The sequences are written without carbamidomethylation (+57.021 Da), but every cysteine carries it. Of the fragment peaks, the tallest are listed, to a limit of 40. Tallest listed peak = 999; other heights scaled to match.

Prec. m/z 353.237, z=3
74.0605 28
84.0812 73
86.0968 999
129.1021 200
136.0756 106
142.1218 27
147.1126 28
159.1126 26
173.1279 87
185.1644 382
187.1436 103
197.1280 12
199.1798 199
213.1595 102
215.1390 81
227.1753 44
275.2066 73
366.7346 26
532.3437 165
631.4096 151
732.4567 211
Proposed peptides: {"VLITVSAVKK": "99%"}
Chemical formula: C49H92N12O13; Explained intensity: 92%; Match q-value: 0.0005; Source protein: Large ribosomal subunit protein uL4 (rplD, Q88QN4); Measured neutral mass: 1056.689 Da; Stretches of unproven order: V1-L2, S6-V8
Interpreted peaks:
147.1126	y1
74.0605	y1^2
275.2066	y2
532.3437	y5
631.4096	y6
732.4567	y7
366.7346	y7^2
213.1595	b2
129.1021	y1-H2O
185.1644	a2
187.1436	int. IT-CO
197.1280	int. IT-H2O
199.1798	int. LI-CO
215.1390	int. IT
227.1753	int. LI
84.0812	imm(K-NH3)
86.0968	imm(L/I)

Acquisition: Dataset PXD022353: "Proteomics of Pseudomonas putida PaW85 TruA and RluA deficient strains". The sample was sourced from Pseudomonas putida KT2440. Conditions of this sample: strain: PaW85 (KT2440 isogenic); material: whole cells; genotype: wild type; medium: M9 glucose + casamino acids; time: mid-log phase. Digestion of the proteins employed trypsin. Mass spectrometer: LTQ Orbitrap XL.